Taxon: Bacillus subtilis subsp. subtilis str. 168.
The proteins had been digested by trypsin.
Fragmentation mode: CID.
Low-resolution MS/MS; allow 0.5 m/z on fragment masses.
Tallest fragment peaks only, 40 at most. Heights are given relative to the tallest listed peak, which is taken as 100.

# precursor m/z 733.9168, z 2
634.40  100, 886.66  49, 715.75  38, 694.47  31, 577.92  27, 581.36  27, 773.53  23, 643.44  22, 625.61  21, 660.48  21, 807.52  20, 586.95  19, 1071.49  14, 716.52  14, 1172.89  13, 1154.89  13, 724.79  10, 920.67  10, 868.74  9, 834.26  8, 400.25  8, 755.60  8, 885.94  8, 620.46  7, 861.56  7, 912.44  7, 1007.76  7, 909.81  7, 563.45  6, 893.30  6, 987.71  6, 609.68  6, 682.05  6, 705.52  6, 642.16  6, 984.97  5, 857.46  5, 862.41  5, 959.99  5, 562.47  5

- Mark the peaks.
  563.45 -> y5-H2O, 581.36 -> y5, 643.44 -> b6-NH3, 660.48 -> b6, 694.47 -> y6, 724.79 -> parent-H2O++, 755.60 -> b7-H2O, 773.53 -> b7, 807.52 -> y7, 886.66 -> b8, 920.67 -> y8, 1007.76 -> y9, 1172.89 -> b11

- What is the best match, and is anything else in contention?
  QIFASLLLGQTLY (prob. 99%)

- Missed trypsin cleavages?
  None were missed.